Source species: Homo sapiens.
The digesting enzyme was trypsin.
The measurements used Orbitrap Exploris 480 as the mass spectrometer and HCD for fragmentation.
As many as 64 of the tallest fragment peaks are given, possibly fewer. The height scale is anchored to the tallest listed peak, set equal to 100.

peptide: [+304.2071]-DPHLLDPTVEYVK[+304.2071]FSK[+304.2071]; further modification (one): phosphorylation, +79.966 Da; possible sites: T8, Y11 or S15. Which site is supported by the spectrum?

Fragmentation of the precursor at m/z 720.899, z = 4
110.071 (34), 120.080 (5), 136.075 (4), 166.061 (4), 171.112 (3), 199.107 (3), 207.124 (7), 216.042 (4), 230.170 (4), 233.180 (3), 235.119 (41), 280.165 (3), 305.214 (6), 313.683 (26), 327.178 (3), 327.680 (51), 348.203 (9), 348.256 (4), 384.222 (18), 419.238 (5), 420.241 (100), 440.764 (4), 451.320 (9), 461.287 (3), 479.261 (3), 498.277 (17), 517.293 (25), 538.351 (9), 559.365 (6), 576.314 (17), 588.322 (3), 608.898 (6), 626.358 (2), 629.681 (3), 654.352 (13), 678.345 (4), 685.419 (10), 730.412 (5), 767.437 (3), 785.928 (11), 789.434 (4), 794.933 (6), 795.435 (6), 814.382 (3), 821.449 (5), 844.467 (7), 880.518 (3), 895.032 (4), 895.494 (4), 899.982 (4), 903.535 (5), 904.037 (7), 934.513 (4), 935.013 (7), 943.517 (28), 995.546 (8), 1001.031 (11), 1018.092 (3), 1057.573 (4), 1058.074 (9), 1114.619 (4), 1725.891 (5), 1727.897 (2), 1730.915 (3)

What is seen for y6^2 at 730.412, y7^2 at 794.933 and y8^2 at 844.467 fits Y11 and does not fit T8. The ions y2 at 538.351, y4^2 at 559.365 and y3 at 685.419 fit Y11 and not S15. The site turns out to be Y11: [+304.2071]-DPHLLDPTVEY[+79.9663]VK[+304.2071]FSK[+304.2071].

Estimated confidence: almost certain
Peaks accounted for: {"420.241": "b1", "327.680": "b3^2", "235.119": "int. PH", "110.071": "H immonium", "943.517": "y10^2", "517.293": "b2", "384.222": "b4^2", "498.277": "b6^2", "576.314": "int. PHLLD", "654.352": "b3", "785.928": "y7-H2O^2", "1001.031": "y11^2", "685.419": "y3", "451.320": "y1", "348.203": "int. PHL", "1058.074": "y12^2 M+1", "538.351": "y2", "995.546": "b6", "844.467": "y8^2", "207.124": "int. PH-CO", "935.013": "y10-NH3^2", "305.214": "intact tag", "795.435": "y7^2 M+1", "559.365": "y4^2", "608.898": "y5^2", "794.933": "y7^2", "120.080": "F immonium", "730.412": "y6^2", "440.764": "b5^2", "934.513": "y10-H2O^2", "1057.573": "y12^2", "216.042": "Y(ph) immonium", "136.075": "Y immonium", "588.322": "b8-H2O^2", "171.112": "int. PT-CO", "199.107": "int. PT", "479.261": "int. HLLD", "880.518": "b5", "767.437": "b4", "461.287": "int. PHLL", "626.358": "a3"}